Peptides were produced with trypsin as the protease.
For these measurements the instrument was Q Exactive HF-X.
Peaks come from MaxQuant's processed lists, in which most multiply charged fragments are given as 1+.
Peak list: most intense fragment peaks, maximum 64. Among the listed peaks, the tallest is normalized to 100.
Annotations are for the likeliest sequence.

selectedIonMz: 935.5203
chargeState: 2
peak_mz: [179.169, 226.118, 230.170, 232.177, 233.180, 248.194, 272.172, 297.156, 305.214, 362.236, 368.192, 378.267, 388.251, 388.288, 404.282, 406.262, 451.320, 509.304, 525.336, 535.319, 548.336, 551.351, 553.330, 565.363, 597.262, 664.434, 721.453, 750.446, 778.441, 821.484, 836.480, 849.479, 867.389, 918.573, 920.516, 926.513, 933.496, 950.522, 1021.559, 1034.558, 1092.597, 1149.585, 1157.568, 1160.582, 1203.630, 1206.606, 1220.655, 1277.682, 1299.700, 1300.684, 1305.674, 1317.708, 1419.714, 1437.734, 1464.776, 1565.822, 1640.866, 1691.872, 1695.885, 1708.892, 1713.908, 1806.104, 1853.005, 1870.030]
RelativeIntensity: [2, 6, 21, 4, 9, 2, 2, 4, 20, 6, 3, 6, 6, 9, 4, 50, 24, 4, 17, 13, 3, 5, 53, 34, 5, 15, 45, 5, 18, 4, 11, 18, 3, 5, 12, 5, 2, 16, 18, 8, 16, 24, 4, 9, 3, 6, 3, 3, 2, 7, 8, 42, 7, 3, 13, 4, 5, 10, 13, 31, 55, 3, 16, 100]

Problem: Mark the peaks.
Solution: 451.32 y1 +K(tmtpro), 565.36 y2 +N, 664.43 y3 +V, 721.45 y4 +G, 836.48 y5 +N(deam), 950.52 y6 +N, 1021.56 y7 +A, 1092.60 y8 +A, 1220.66 y9 +Q, 1317.71 y10 +P, 1464.78 y11 +F, 406.26 b1 +(tmtpro)-T, 553.33 b2 +F, 778.44 b4 +PQ, 849.48 b5 +A, 920.52 b6 +A, 1034.56 b7 +N, 1149.59 b8 +N(deam), 1206.61 b9 +G, 1305.67 b10 +V, 1419.71 b11 +N, 548.34 y2-NH3, 933.50 y6-NH3, 1203.63 y9-NH3, 1300.68 y10-NH3, 535.32 b2-H2O, 378.27 a1, 525.34 a2, 750.45 a4, 821.48 a5, 1277.68 a10, 926.51 p-H2O++, 1870.03 p, 226.12 int PQ, 297.16 int PQA, 368.19 int PQAA, 597.26 int PQAANN(deam), 305.21 intact tag

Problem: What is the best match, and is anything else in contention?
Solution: (tmtpro)-TFPQAANN(deam)GVNK(tmtpro) (confidence 99%)

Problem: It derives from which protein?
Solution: palmitoyl-protein hydrolase (LYPLA2, A0A9F2QYA3), residues 154 to 165.

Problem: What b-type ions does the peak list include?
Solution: b1, b2, b4, b5, b6, b7, b8, b9, b10 and b11.

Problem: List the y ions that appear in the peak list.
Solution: y1, y2, y3, y4, y5, y6, y7, y8, y9, y10 and y11.